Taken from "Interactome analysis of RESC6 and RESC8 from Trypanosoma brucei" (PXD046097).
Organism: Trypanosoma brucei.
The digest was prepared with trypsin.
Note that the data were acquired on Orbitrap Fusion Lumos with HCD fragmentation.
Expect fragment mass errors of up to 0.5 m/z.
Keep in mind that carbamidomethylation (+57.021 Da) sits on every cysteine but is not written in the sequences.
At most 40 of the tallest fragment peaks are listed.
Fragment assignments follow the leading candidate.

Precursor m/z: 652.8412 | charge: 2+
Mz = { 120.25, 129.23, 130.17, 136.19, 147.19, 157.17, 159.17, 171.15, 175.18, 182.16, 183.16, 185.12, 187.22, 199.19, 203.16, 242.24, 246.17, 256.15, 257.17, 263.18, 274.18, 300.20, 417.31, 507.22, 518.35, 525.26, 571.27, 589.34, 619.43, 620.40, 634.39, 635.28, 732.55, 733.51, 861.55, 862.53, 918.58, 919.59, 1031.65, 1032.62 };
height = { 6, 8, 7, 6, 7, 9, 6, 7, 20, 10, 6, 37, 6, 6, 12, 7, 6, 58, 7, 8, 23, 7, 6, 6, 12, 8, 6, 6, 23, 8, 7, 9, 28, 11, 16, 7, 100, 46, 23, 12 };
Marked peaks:
157.17,y1-H2O
175.18,y1 or a2
185.12,b2-H2O
203.16,b2
246.17,a3
256.15,b3-H2O
274.18,b3
417.31,y3
518.35,y4
619.43,y5
620.40,y5 iso1
732.55,y6
733.51,y6 iso1
861.55,y7
862.53,y7 iso1
918.58,y8
919.59,y8 iso1
1031.65,y9
1032.62,y9 iso1
Leading candidate: DSALGELTTLER (confidence 99%)
PTMs: none | Molecular formula: C54H93N15O22 | Precursor error: +4.5 ppm | Intensity explained: 76% | Backbone bonds with an ion: 8 of 11 | From protein: Uncharacterized protein (Tb08.29H22.780, Q57VZ5) | Protein's organism: Trypanosoma brucei | Measured neutral mass: 1303.668 Da | Order not fixed by the main ion series: D1-S2, L10-R12